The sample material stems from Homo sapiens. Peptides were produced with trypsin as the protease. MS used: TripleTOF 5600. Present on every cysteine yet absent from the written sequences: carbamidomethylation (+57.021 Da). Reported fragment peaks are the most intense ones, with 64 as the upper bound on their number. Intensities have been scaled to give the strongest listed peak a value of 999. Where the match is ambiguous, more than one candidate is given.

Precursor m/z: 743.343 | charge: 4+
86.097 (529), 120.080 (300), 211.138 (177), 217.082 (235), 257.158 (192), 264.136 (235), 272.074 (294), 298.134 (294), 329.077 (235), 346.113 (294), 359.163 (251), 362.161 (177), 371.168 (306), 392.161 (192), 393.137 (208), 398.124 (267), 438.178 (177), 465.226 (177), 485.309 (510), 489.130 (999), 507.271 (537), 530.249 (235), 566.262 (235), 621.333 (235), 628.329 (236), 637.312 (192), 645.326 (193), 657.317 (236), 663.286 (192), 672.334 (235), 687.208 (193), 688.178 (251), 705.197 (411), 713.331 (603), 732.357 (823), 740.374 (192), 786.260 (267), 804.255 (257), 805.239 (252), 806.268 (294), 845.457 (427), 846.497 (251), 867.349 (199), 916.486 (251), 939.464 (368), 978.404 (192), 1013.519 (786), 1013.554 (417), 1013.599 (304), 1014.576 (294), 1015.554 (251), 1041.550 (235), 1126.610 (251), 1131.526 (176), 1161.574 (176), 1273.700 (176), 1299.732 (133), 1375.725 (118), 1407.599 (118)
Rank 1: (pyro)-QCGCSEVYLDCLQTFLPALSCPLQK
Reliability: strong, 90%
Alternative assignments: none close
Modified residues: cyclisation to pyroglutamate on the N-terminus
Formula: C128H200N32O41S4
Backbone bonds with an ion: 11 of 24
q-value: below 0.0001
Source protein: Exportin-T (XPOT, O43592)
Residues: 673-697
Observed mass: 2969.343 Da
Order not shown by the fragments: Q1-C2, G3-C4, S5-E6, Y8-T14, S20-C21, P22-K25
Marked peaks: 485.309 [y4], 732.357 [y6], 845.457 [y7], 916.486 [y8], 1013.554 [y9], 507.271 [y9²⁺], 1126.610 [y10], 1273.700 [y11], 272.074 [b2], 489.130 [b4], 705.197 [b6], 804.255 [b7], 688.178 [b6-NH3], 786.260 [b7-H2O], 86.097 [L/I immonium], 120.080 [F immonium]